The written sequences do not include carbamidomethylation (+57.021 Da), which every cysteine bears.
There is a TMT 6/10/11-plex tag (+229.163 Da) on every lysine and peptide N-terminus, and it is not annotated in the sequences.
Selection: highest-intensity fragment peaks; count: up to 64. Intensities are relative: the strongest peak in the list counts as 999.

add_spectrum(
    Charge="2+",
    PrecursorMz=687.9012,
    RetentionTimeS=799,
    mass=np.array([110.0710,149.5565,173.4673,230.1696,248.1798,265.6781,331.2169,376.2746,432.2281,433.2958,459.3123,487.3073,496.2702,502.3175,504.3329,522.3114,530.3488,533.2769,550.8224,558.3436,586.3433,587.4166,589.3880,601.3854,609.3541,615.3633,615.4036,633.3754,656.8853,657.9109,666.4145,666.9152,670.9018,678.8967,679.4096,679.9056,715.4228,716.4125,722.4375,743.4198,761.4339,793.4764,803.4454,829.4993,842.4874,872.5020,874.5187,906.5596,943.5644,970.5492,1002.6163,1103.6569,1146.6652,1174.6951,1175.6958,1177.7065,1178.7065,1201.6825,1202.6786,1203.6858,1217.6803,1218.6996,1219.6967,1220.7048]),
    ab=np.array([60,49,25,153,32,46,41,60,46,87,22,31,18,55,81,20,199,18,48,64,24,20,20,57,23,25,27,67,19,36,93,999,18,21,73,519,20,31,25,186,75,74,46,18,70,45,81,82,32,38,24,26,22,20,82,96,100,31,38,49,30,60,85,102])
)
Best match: SDTPGVGGVK
Probability correct: 90%
Other contenders: nothing close
Modified residues: only the fixed ones; Chemical formula: C54[13C]8H105N13[15N]2O19; Mass error: -3.0 ppm; Matched intensity: 7%; Backbone bonds with an ion: 4 of 9; Species: Chaetomium thermophilum; Observed mass: 1373.788 Da
Marked peaks:
376.2746,y1
589.3880,y4
943.5644,y8
432.2281,b2
533.2769,b3
678.8967,parent-18(2+)
230.1696,tag ion

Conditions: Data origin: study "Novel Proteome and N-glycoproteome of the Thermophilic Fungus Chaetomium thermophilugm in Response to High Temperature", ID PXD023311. Sample source (organism): Thermochaetoides thermophila. Conditions of this sample: strain: CGMCC 3.17990; material: mycelium; medium: CCM medium; time: 3 days growth; temperature: 30, 50 and 55 °C mixed in one TMT set; fraction: 18. Digested with trypsin. Instrument: Q Exactive Plus, HCD.